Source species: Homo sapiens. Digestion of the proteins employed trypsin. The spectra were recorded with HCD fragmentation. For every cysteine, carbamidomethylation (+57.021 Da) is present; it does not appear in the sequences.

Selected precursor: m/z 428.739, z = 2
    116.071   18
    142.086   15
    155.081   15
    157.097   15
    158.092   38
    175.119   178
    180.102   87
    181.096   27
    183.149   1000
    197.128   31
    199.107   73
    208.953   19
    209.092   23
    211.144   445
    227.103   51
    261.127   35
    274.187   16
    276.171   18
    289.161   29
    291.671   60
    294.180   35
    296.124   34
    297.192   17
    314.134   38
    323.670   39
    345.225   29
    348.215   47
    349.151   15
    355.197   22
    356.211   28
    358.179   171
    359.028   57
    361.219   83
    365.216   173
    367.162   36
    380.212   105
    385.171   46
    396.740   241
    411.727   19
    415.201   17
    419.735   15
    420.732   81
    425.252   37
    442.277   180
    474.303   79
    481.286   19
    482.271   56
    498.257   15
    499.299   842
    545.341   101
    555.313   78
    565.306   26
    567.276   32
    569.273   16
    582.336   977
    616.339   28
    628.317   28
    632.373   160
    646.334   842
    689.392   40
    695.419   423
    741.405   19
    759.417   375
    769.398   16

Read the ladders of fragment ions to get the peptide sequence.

Since the precursor at m/z 428.739 has charge 2+, its neutral mass is 855.463 Da.

y ladder as read from the C-terminus, with water plus a proton (19.018) as the base:
y1 175.119: +156.101 = R
y3 345.225: +170.106 = perhaps A + V, or G + L/I (order unknown)
y4 442.277: +97.052 = P
y5 499.299: +57.022 = G
y6 646.334: +147.035 = M(+15.99)
y7 759.417: +113.083 = L/I
MH+ - last y ion: 97.05 = P

Reading the b ions from the N-terminus, with a proton (1.007) as the start:
b2 211.144: +210.137 = perhaps L/I + P (order unknown)
b3 358.179: +147.035 = M(+15.99)
b4 415.201: +57.022 = G
b6 569.273: +154.072 = perhaps G + P (order unknown)
Step from the last b ion to MH+ less water: 269.19 = perhaps L/I + R (order unknown)

Given the precursor mass, the b ion at 569.273 and the y ion at 345.225 break bonds that are 57.02 apart: G
Given the precursor mass, the b ion at 569.273 and the y ion at 175.119 break bonds that are 113.09 apart: L/I

The peptide matched here is PLM(ox)GPGIR; its mass is calculated as 855.464 Da. Caveat: nothing in these steps tells L from I.

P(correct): 0.99
Ions assigned: 175.12: y(1); 345.23: y(3); 442.28: y(4); 499.30: y(5); 646.33: y(6); 323.67: y(6)++; 759.42: y(7); 380.21: y(7)++; 211.14: b(2); 358.18: b(3); 415.20: b(4); 569.27: b(6); 158.09: y(1)-NH3; 425.25: y(4)-NH3; 482.27: y(5)-NH3; 582.34: y(6)-CH4SO; 291.67: y(6)-CH4SO++; 695.42: y(7)-CH4SO; 348.22: y(7)-CH4SO++; 294.18: b(3)-CH4SO; 183.15: a(2); 396.74: precursor-CH4SO++; 419.74: precursor-H2O++; 155.08: internal GP; 261.13: internal LM(ox)